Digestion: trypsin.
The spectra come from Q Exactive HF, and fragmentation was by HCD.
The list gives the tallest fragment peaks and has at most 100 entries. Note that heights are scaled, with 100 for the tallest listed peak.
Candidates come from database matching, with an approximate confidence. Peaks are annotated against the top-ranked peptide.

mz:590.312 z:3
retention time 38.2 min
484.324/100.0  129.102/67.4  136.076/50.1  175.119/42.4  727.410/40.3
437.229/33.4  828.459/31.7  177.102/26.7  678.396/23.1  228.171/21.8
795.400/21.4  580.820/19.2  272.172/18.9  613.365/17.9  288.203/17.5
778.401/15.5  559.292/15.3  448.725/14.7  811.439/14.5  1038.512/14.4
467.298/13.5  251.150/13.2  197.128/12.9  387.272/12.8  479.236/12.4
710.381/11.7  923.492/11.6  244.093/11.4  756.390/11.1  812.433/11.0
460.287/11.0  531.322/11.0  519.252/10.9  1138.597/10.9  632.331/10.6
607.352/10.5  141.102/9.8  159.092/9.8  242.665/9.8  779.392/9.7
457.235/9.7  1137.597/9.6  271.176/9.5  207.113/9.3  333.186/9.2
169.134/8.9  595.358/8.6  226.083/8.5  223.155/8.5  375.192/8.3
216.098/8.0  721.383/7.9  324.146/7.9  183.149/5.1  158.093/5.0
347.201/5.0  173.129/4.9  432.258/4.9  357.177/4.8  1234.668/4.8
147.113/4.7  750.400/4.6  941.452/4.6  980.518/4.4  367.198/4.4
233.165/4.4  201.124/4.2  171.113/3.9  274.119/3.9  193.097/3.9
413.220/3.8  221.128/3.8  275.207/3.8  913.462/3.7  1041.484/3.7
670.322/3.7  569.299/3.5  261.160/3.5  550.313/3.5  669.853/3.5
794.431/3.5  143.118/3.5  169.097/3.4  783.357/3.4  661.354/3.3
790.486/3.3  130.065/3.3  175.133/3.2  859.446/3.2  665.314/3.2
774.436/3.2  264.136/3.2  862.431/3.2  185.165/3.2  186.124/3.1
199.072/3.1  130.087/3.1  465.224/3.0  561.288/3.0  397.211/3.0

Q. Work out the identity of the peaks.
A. 175.119 y1 | 288.203 y2 | 387.272 y3 | 484.324 y4 | 242.665 y4++ | 613.365 y5 | 727.410 y6 | 828.459 y7 | 437.229 b3 | 550.313 b4 | 721.383 b6 | 778.401 b7 | 158.093 y1-NH3 | 271.176 y2-NH3 | 467.298 y4-NH3 | 595.358 y5-H2O | 710.381 y6-NH3 | 272.172 a2 | 750.400 a7 | 143.118 int. LG-CO | 169.134 int. PV-CO | 171.113 int. LG | 197.128 int. PV | 216.098 int. TN | 223.155 int. HL-CO | 226.083 int. NE-H2O | 244.093 int. NE | 251.150 int. HL | 324.146 int. WH | 136.076 imm. Y | 159.092 imm. W

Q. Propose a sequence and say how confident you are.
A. LWHLGNGYTNEPVLR, probability 0.99

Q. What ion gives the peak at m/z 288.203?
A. That peak, m/z 288.203, is y2: the last 2 residues (LR), charge 1+.